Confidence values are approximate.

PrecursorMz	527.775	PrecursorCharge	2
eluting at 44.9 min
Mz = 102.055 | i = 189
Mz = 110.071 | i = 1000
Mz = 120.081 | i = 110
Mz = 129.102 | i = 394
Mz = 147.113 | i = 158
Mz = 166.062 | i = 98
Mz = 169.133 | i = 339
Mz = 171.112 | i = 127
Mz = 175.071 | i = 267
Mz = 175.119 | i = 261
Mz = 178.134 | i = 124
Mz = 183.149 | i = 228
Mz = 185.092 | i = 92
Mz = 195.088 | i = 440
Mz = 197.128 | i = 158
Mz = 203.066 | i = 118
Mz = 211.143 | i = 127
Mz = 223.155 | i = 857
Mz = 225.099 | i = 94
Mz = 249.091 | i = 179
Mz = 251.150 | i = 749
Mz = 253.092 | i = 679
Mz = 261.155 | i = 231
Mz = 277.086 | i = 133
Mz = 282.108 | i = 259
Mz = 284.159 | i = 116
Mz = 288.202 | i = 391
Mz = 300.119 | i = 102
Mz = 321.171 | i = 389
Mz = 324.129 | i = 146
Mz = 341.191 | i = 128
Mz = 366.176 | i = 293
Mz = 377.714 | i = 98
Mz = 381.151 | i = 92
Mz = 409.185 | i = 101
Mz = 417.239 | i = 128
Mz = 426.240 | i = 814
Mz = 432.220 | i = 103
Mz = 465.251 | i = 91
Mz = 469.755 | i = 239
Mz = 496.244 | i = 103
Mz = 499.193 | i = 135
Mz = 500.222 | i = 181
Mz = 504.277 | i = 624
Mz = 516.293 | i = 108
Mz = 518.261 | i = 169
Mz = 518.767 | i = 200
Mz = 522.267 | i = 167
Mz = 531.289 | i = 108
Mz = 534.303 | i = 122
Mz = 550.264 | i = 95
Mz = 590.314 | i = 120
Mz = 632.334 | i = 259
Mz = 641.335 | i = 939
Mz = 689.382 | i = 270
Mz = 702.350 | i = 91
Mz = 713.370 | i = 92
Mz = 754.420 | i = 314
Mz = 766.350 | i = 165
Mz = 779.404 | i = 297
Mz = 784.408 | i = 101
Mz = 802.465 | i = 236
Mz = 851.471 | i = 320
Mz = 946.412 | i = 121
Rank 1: DSPLHSEIR at M+1 (confidence 90%)
PTMs: none; Chemical formula: C44H72N14O16; Calculated mass: 1052.5251 Da; Bonds covered: 7 of 8; Stretches of unproven order: S6-E7
Peak assignments:
Mz = 102.055 | i = 189 | annotation = E immonium
Mz = 110.071 | i = 1000 | annotation = H immonium
Mz = 120.081 | i = 110 | annotation = none
Mz = 129.102 | i = 394 | annotation = none
Mz = 147.113 | i = 158 | annotation = none
Mz = 166.062 | i = 98 | annotation = none
Mz = 169.133 | i = 339 | annotation = none
Mz = 171.112 | i = 127 | annotation = none
Mz = 175.071 | i = 267 | annotation = a2
Mz = 175.119 | i = 261 | annotation = y1
Mz = 178.134 | i = 124 | annotation = none
Mz = 183.149 | i = 228 | annotation = internal PL-CO
Mz = 185.092 | i = 92 | annotation = internal SP
Mz = 195.088 | i = 440 | annotation = none
Mz = 197.128 | i = 158 | annotation = none
Mz = 203.066 | i = 118 | annotation = b2
Mz = 211.143 | i = 127 | annotation = internal PL
Mz = 223.155 | i = 857 | annotation = internal LH-CO
Mz = 225.099 | i = 94 | annotation = internal HS
Mz = 249.091 | i = 179 | annotation = none
Mz = 251.150 | i = 749 | annotation = internal LH
Mz = 253.092 | i = 679 | annotation = none
Mz = 261.155 | i = 231 | annotation = none
Mz = 277.086 | i = 133 | annotation = none
Mz = 282.108 | i = 259 | annotation = b3-H2O
Mz = 284.159 | i = 116 | annotation = none
Mz = 288.202 | i = 391 | annotation = y2
Mz = 300.119 | i = 102 | annotation = b3
Mz = 321.171 | i = 389 | annotation = y5++
Mz = 324.129 | i = 146 | annotation = none
Mz = 341.191 | i = 128 | annotation = none
Mz = 366.176 | i = 293 | annotation = none
Mz = 377.714 | i = 98 | annotation = y6++
Mz = 381.151 | i = 92 | annotation = none
Mz = 409.185 | i = 101 | annotation = none
Mz = 417.239 | i = 128 | annotation = none
Mz = 426.240 | i = 814 | annotation = y7++
Mz = 432.220 | i = 103 | annotation = none
Mz = 465.251 | i = 91 | annotation = none
Mz = 469.755 | i = 239 | annotation = y8++
Mz = 496.244 | i = 103 | annotation = none
Mz = 499.193 | i = 135 | annotation = none
Mz = 500.222 | i = 181 | annotation = none
Mz = 504.277 | i = 624 | annotation = y4
Mz = 516.293 | i = 108 | annotation = none
Mz = 518.261 | i = 169 | annotation = precursor-H2O++
Mz = 518.767 | i = 200 | annotation = precursor-H2O++ M+1
Mz = 522.267 | i = 167 | annotation = a5
Mz = 531.289 | i = 108 | annotation = none
Mz = 534.303 | i = 122 | annotation = none
Mz = 550.264 | i = 95 | annotation = b5
Mz = 590.314 | i = 120 | annotation = none
Mz = 632.334 | i = 259 | annotation = none
Mz = 641.335 | i = 939 | annotation = y5
Mz = 689.382 | i = 270 | annotation = none
Mz = 702.350 | i = 91 | annotation = none
Mz = 713.370 | i = 92 | annotation = none
Mz = 754.420 | i = 314 | annotation = y6
Mz = 766.350 | i = 165 | annotation = none
Mz = 779.404 | i = 297 | annotation = none
Mz = 784.408 | i = 101 | annotation = none
Mz = 802.465 | i = 236 | annotation = none
Mz = 851.471 | i = 320 | annotation = y7
Mz = 946.412 | i = 121 | annotation = none
Likely co-fragmented peptide: DHIVTLDNK [z=2] - 147.11 (y1) | 253.09 (b2) | 261.16 (y2) | 366.18 (b3) | 590.31 (y5) | 689.38 (y6) | 802.47 (y7)

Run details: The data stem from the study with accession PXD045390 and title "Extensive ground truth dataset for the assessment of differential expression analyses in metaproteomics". Digestion was done with trypsin. Instrument = Orbitrap Exploris 480; fragmentation = HCD.